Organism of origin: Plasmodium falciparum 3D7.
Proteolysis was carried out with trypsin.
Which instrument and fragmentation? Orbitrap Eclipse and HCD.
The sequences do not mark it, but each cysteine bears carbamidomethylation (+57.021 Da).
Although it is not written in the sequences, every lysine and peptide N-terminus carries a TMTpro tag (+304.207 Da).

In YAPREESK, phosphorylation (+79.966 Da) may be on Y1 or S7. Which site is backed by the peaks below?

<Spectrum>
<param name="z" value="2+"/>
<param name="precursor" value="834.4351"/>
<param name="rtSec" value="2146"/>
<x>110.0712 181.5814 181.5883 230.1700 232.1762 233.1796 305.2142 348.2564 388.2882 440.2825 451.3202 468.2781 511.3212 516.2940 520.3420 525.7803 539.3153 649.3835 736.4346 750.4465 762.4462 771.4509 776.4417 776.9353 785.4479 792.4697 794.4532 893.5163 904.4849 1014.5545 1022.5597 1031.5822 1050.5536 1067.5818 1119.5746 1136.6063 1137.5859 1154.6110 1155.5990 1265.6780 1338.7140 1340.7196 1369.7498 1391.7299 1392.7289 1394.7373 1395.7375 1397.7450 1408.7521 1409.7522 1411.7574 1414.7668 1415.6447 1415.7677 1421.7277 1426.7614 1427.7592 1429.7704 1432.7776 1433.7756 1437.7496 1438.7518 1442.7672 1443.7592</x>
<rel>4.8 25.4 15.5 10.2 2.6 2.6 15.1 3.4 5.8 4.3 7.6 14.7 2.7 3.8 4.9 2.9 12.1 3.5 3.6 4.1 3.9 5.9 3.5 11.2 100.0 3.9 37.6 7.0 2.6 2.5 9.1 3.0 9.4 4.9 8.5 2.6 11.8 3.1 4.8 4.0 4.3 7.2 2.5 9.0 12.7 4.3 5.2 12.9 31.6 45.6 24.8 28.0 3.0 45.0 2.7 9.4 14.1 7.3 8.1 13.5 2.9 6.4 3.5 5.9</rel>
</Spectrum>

S7, not Y1, is consistent with b1+ at 468.2781, b2+ at 539.3153 and b6+ at 1050.5536. Assigned site S7: YAPREES(ph)K.

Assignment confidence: secure
Fragment assignments: tag ion (305.2142), a1+ (440.2825), y1+ (451.3202), b1+ (468.2781), a2+ (511.3212), y6-H3PO4++ (516.2940), y2-H3PO4+ (520.3420), b6++ (525.7803), b2+ (539.3153), y3-H3PO4+ (649.3835), p-H3PO4++ (785.4479), b4+ (792.4697), b5-NH3+ (904.4849), a6+ (1022.5597), y6-H3PO4+ (1031.5822), b6+ (1050.5536), b7-H3PO4+ (1119.5746)